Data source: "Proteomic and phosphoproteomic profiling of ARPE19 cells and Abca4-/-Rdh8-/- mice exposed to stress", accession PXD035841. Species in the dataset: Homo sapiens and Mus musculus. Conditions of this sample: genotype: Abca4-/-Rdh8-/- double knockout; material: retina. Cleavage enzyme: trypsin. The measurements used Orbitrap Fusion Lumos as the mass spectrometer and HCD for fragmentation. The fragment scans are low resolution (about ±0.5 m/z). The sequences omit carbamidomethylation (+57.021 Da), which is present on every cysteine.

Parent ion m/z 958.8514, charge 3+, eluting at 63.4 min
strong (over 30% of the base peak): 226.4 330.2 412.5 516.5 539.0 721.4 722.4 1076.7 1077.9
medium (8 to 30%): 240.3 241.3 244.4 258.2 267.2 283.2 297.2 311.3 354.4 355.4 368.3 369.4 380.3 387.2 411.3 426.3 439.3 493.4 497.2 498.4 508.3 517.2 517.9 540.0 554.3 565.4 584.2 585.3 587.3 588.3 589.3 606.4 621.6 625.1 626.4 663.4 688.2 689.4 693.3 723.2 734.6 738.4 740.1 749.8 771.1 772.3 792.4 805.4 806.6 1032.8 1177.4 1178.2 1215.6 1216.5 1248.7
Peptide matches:
1. HELLLGAAGAGPGAGPQQATPGALLQAGPPR with an M+1 precursor - probable, 85%
2. other - outside chance, 15%
Modifications: none
Chemical formula: C126H205N39O38
Theoretical neutral mass: 2872.5308 Da
Bond coverage: 15 of 30
Measured neutral mass: 2873.532 Da (M+1 peak)
Fragment ions: 267.2 is b(2); 369.4 is y(3); 380.3 is b(3); 426.3 is y(4); 493.4 is b(4); 497.2 is y(5); 539.0 is y(11)²⁺; 606.4 is b(5); 625.1 is y(13)²⁺ or y(6); 663.4 is b(6); 721.4 is y(7)-NH3; 722.4 is y(7)-NH3 13C; 734.6 is b(7); 738.4 is y(7); 749.8 is b(17)²⁺; 805.4 is b(8); 1076.7 is y(11); 1077.9 is y(11) 13C; 1215.6 is b(14); 1216.5 is b(14) 13C; 1248.7 is y(13)